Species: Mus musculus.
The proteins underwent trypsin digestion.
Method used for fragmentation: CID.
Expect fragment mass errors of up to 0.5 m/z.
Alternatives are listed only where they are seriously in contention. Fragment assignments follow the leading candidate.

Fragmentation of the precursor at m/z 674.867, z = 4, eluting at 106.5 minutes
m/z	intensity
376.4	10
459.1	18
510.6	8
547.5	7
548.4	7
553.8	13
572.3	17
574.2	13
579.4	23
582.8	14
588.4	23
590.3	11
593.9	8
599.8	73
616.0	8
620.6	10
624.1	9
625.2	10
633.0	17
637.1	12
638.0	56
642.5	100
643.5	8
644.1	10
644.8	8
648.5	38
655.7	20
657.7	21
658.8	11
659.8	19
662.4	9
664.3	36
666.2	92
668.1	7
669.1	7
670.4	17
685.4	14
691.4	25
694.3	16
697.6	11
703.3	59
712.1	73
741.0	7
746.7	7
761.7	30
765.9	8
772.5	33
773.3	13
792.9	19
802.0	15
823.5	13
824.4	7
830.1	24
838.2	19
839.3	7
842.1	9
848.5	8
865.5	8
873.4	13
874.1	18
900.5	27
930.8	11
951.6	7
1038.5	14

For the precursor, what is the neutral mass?
Neutral mass = 4 × (m/z − 1.00728) = 2695.439 Da.

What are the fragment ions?
y4 at 459.1; y5 at 572.3; y6 at 685.4; y7 at 772.5; y8 at 900.5; y11 2+ at 655.7; y12 2+ at 712.1; y13 2+ at 761.7; y14 2+ at 830.1; y14 3+ at 553.8; y15 2+ at 873.4; b4 at 691.4; b5 at 838.2; b6 at 951.6; b7 at 1038.5; b8 2+ at 588.4; b9 2+ at 638.0; b10 2+ at 694.3; b12 2+ at 802.0; b13 3+ at 599.8; b14 3+ at 642.5; p-H2O 4+ at 670.4; y7 isotope at 773.3; b5 isotope at 839.3

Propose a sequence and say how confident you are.
[TMT6plex]-FENAFLSHVISQH[Carbamidomethyl]QSLLGNIR
Match probability: 90%